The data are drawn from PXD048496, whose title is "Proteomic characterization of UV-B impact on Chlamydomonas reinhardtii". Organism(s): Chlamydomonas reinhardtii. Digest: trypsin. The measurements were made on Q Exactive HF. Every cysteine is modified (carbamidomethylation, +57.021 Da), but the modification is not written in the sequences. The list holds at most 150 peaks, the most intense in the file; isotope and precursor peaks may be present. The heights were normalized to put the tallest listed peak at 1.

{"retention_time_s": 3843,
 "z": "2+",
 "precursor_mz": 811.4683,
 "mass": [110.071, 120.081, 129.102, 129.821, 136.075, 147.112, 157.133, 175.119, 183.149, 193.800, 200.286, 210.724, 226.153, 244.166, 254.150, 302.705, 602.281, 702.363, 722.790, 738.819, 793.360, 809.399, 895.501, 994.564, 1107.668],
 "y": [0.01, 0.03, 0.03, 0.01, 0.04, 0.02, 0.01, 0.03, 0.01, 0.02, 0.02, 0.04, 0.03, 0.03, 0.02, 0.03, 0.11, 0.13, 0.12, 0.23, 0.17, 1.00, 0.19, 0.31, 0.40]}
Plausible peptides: {"KSAEVLVYPIFTVR": 0.90}
Monoisotopic mass: 1620.9239 Da
Precursor mass error: -1.2 ppm
Precursor neutral mass: 1620.922 Da
Fragment ions: 120.081 -> imm. F, 136.075 -> imm. Y, 175.119 -> y1, 895.501 -> y7, 994.564 -> y8, 1107.668 -> y9